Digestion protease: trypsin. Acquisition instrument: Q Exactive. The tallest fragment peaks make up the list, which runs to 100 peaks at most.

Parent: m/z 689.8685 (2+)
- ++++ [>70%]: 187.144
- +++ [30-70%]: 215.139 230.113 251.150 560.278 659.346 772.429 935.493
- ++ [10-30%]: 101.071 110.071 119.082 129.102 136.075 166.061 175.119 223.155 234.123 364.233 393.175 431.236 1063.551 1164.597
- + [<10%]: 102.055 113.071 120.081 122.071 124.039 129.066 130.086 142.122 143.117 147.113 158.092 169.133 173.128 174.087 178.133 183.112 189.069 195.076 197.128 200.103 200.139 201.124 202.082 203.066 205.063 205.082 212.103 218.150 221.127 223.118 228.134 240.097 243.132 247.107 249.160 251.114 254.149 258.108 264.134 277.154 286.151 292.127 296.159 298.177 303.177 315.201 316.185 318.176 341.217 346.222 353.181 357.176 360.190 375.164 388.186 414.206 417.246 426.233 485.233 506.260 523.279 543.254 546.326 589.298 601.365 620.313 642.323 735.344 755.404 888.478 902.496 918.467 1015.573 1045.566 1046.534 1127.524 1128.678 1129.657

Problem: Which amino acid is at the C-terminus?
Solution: Arginine (R).

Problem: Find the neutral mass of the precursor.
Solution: In daltons, 1377.722, from (m/z − 1.00728) × 2.

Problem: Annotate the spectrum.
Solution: y1 +R = 175.119, y2 +Q = 303.177, y3 +Q = 431.236, y4 +E = 560.278, y5 +V = 659.346, y6 +L = 772.429, y7 +Y = 935.493, y8 +Q = 1063.551, y9 +T = 1164.597, b2 +TL = 215.139, b3 +T = 316.185, y1-NH3 = 158.092, y2-NH3 = 286.151, y3-NH3 = 414.206, y4-NH3 = 543.254, y5-NH3 = 642.323, y6-NH3 = 755.404, y7-NH3 = 918.467, y8-NH3 = 1046.534, y8-H2O^2+ = 523.279, b2-H2O = 197.128, b3-H2O = 298.177, b4-H2O = 426.233, b5-H2O = 589.298, a2 = 187.144, TQ-H2O internal = 212.103, TQ internal = 230.113, EQ-H2O internal = 240.097, YL-CO internal = 249.160, EQ internal = 258.108, QY-CO internal = 264.134, YL internal = 277.154, QY internal = 292.127, VEQ internal = 357.176, TQY-H2O internal = 375.164, TQY internal = 393.175, VEQQ internal = 485.233, LTQY internal = 506.260, imm. Q = 101.071, imm. E = 102.055, imm. Y = 136.075

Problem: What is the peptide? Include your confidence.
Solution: TLTQYLVEQQR (prob. 99%)

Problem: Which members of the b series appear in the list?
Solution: b2 and b3.

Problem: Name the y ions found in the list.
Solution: y1, y2, y3, y4, y5, y6, y7, y8 and y9.

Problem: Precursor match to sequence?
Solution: Taking 689.8699 as the calculated m/z, the error equals -2.0 ppm.

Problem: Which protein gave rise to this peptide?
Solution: Fructose-1,6-bisphosphatase class 1 (fbp, Q7WL20), residues 5 to 15.